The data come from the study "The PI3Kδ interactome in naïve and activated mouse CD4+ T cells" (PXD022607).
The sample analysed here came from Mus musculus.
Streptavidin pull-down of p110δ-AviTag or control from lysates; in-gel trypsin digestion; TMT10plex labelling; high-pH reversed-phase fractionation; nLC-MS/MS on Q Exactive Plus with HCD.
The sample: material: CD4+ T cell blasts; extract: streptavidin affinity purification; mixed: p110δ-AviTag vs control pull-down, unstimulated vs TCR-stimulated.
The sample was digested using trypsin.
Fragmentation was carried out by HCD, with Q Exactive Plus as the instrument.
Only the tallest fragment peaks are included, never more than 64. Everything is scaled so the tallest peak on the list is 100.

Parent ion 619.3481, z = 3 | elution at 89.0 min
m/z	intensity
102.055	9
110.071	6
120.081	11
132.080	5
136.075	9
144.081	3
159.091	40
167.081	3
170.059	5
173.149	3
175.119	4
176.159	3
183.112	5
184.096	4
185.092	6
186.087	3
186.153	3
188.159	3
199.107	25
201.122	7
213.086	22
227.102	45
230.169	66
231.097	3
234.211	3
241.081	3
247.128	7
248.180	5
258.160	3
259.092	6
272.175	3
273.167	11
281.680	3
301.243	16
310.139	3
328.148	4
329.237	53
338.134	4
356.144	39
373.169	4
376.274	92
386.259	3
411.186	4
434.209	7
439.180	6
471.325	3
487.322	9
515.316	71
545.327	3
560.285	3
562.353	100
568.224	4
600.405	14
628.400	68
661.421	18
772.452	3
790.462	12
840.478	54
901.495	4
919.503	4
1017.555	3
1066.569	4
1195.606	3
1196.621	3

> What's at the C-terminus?
K, lysine.

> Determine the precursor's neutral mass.
1855.022 Da, where the mass equals 3 times (m/z − 1.00728).

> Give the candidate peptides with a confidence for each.
1) [TMT6plex]-VWIPDPEEVWK[TMT6plex] (confident, 99%)

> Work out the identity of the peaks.
ion	m/z
y1 +K[TMT6plex]	376.274
y2 +W	562.353
y2++	281.680
y3 +V	661.421
y4 +E	790.462
y5 +E	919.503
b1 +[TMT6plex]-V	329.237
b2 +W	515.316
b3 +I	628.400
b5 +PD	840.478
b7 +PE	1066.569
b8 +E	1195.606
y2-NH3	545.327
y2-NH3++	273.167
y4-H2O	772.452
y5-H2O	901.495
a1	301.243
a2	487.322
a3	600.405
internal PD-CO	185.092
internal PE-CO	199.107
internal PD	213.086
internal PE	227.102
internal EE-CO	231.097
internal EE-H2O	241.081
internal EE	259.092
internal PDP	310.139
internal PEE-H2O	338.134
internal PEE	356.144
internal PDPE	439.180
internal PDPEE	568.224
E immonium	102.055
W immonium	159.091
cleaved tag	230.169

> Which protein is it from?
Unconventional myosin-Va (Myo5a, Q99104), residues 13 to 23 (shared; other genes: 1).